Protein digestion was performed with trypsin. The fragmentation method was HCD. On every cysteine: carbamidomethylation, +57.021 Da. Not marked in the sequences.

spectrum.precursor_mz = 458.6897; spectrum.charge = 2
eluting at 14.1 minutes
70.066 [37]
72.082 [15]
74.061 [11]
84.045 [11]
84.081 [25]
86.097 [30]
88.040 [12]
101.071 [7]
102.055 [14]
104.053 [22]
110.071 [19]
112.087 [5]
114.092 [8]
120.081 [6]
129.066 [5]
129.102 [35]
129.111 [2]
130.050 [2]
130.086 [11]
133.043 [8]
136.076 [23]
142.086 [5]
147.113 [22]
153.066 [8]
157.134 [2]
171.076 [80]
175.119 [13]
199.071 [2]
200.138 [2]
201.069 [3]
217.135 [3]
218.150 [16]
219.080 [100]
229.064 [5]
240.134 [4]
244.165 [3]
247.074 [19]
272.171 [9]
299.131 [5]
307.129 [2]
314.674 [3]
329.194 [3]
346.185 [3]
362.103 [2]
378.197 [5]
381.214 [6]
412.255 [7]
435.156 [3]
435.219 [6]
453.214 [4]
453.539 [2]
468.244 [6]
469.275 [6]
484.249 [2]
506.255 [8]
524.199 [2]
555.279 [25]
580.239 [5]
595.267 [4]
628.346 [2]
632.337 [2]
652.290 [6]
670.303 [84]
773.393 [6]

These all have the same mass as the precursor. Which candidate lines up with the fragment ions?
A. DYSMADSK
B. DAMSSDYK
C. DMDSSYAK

C

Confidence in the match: firm, 99%
Marked peaks:
147.113,y1
218.150,y2
381.214,y3
468.244,y4
555.279,y5
670.303,y6
247.074,b2
362.103,b3
129.102,y1-H2O
130.086,y1-NH3
200.138,y2-H2O
652.290,y6-H2O
229.064,b2-H2O
88.040,a1
219.080,a2
84.081,immonium K-NH3
104.053,immonium M
136.076,immonium Y